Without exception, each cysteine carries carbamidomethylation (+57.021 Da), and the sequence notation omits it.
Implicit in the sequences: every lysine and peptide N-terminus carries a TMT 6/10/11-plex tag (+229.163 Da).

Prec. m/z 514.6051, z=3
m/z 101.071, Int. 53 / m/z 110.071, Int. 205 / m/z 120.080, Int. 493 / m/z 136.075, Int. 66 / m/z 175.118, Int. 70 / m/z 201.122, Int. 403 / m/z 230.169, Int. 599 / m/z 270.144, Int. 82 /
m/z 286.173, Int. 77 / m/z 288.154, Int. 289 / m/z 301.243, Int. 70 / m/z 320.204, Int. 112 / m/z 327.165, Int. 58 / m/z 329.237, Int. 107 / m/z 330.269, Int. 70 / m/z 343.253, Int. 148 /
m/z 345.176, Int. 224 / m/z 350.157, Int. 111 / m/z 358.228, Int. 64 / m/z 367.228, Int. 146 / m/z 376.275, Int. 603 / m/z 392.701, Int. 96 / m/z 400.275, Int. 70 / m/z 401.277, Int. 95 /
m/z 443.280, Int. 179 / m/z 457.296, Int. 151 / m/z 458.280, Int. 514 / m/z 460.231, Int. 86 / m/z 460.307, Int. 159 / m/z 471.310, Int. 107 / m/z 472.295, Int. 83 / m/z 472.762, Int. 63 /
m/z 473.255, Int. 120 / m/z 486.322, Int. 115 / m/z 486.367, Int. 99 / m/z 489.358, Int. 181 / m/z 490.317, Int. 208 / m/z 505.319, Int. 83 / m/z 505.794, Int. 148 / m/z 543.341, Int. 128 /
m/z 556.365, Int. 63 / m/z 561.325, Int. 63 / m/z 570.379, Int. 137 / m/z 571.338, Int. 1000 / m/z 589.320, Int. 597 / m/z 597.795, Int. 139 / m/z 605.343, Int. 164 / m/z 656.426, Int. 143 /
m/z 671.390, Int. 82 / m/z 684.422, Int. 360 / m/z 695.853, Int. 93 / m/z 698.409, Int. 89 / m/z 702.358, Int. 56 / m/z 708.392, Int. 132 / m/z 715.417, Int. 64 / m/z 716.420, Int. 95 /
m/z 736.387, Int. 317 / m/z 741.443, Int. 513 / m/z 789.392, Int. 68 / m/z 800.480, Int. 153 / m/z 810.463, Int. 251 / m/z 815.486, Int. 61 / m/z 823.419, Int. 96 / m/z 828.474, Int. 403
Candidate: LDMFSNDNK
Probability correct: 0.99
Modified residues: only the fixed ones
Chemical formula: C61[13C]8H110N14[15N]2O21S
Explained intensity: 34%
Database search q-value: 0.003
Protein: LPS responsive beige-like anchor protein (LRBA, A0ABI7YHW0)
Location: 1141-1149
Species: Felis catus
Observed mass: 1540.793 Da
Fragment annotation:
120.080	immonium F
230.169	whole tag
343.253	b1
376.275	y1
458.280	b2
490.317	y2
561.325	a3
589.320	b3
605.343	y3
702.358	y4-17
708.392	a4
736.387	b4
789.392	y5-17
823.419	b5

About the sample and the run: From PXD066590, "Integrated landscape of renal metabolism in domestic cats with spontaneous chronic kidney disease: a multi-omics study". Species sampled: Felis catus. Experimental condition: material: kidney cortex. Digest: trypsin. The instrument used was Orbitrap Fusion Lumos.